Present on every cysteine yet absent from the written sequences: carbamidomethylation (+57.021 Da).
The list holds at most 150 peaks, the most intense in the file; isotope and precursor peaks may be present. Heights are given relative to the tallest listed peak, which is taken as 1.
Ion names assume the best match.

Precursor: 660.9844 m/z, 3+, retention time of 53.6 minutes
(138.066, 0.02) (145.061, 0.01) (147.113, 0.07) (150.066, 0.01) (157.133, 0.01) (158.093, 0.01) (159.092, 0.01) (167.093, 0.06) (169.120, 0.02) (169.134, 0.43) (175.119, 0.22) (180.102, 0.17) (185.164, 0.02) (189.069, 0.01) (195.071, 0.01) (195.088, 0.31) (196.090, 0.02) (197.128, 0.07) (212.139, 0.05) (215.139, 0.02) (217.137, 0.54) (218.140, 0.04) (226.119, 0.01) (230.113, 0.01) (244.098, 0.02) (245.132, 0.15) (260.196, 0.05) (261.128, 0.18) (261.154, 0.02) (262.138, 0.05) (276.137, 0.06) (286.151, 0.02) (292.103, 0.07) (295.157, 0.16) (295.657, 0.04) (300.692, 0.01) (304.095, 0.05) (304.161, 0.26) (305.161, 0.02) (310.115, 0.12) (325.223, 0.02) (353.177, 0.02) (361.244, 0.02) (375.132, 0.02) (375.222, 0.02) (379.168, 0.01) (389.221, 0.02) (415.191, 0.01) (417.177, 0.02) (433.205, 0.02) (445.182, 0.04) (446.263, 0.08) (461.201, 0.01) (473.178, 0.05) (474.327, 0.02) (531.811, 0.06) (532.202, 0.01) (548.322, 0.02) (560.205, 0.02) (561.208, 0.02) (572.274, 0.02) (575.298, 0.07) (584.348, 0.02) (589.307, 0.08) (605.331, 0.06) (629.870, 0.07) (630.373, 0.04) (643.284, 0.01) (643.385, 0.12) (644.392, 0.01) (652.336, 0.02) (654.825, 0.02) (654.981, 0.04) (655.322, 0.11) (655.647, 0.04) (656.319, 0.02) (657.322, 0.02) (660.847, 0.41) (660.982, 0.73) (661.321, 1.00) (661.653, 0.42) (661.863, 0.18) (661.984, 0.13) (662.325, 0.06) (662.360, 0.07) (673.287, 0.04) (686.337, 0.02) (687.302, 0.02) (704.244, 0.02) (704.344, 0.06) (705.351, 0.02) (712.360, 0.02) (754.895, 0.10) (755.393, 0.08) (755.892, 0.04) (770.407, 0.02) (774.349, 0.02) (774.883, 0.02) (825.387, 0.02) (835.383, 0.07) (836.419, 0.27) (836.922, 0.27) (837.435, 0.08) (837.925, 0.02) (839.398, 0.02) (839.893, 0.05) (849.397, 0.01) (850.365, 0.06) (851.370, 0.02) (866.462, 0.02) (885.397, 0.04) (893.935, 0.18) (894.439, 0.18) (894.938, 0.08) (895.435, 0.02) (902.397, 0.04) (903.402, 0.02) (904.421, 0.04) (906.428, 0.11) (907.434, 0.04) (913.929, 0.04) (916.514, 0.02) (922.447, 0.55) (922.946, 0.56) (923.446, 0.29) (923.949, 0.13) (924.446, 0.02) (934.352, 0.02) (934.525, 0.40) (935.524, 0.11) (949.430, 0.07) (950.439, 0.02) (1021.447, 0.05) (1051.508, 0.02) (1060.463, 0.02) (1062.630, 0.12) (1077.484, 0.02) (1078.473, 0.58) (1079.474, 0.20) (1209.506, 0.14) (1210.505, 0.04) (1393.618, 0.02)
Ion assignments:
y1+ +R 175.119
y2+ +E 304.161
y3+ +E 433.205
y4+ +R 589.307
y4++ 295.157
y10++ 654.825
y12++ +SL 754.895
y13++ +Y 836.419
y14++ +D 893.935
y15++ +G 922.447
b2+ +HG 195.088
b3+ +D 310.115
b4+ +Y 473.178
b5+ +S 560.205
b6+ +L 673.287
b7+ +T 774.349
b8+ +Q 902.397
b13++ 774.883
b14++ +E 839.398
y1-NH3+ 158.093
y2-H2O+ 286.151
y3-H2O+ 415.191
y4-NH3+ 572.274
y5-NH3+ 687.302
y6-NH3+ 850.365
y7-NH3+ 949.430
y15-NH3++ 913.929
b3-H2O+ 292.103
a2+ 167.093
a4+ 445.182
precursor-H2O+++ 654.981
precursor+++ 660.982
b2+ isotope 196.090
y4++ isotope 295.657
y2+ isotope 305.161
b5+ isotope 561.208
precursor+++ isotope 661.321
precursor+++ 2nd isotope 661.653
precursor+++ 3rd isotope 661.984
y12++ isotope 755.393
y12++ 2nd isotope 755.892
y13++ isotope 836.922
y6-NH3+ isotope 851.370
y14++ isotope 894.439
y14++ 2nd isotope 894.938
y14++ 3rd isotope 895.435
b8+ isotope 903.402
y15++ isotope 922.946
y15++ 2nd isotope 923.446
y15++ 3rd isotope 923.949
y7-NH3+ isotope 950.439
Putative peptide: HGDYSLTQIVYDREER, 99%
Calculated mass: 1979.9337 Da; Share of listed intensity explained: 53%; Bonds covered: 12 of 15; Protein match: DUF1852 domain-containing protein (Pden_1354, A1B1R2); Species: Paracoccus denitrificans; Observed mass: 1979.931 Da; Order not shown by the fragments: I9-D12
Probably co-isolated: IM(+15.99)KPFSEITIK, charge 2, m/z 661.87; its peaks: y1+ 147.113, y2+ 260.196, b2+ 261.128, y3+ 361.244, b3+ 389.221, y4+ 474.327, y8+ 934.525

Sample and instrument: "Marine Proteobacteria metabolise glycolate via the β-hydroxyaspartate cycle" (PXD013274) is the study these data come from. This one is from Paracoccus denitrificans PD1222. Recorded for this sample: strain: PD1222; material: cells; time: mid-exponential phase; extract: SDS lysate, tryptic peptides (SP3). Cleavage enzyme: trypsin. MS/MS acquired on Q Exactive.